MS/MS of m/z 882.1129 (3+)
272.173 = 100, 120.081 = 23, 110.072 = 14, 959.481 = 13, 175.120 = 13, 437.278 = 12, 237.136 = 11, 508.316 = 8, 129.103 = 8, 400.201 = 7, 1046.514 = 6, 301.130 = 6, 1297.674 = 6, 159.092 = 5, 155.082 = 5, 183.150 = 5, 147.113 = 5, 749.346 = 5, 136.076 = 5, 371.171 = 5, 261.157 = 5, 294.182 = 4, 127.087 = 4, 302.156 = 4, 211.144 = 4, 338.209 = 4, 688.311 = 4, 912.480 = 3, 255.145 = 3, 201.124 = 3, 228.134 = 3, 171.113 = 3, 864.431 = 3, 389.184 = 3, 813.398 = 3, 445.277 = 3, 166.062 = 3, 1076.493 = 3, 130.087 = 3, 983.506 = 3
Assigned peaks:
  272.173 y2
  120.081 imm. F
  110.072 imm. H
  959.481 y9
  175.120 y1
  1046.514 y10
  1297.674 b11
  159.092 imm. W
  155.082 int(PG)
  183.150 int(PL-CO)
  749.346 y7
  127.087 int(PG-CO)
  211.144 int(PL)
  912.480 b7
  255.145 y2-NH3
  201.124 int(SL)
  228.134 int(LN)
  171.113 int(VA)
  389.184 int(PGFS)
  813.398 b6
  983.506 b8
Top candidate: VWKDHFVASLNPGFSPLTSSSDPR
Conf.: highly likely
Molecular formula: C120H178N32O36
Error: +3.3 ppm
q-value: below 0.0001
Residues whose order the peaks leave open: V1-F6, S9-N11, P12-F14, P16-L17, T18-D22

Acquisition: Species of origin: Neurospora crassa. Cleavage enzyme: trypsin. Instrument used: Q Exactive.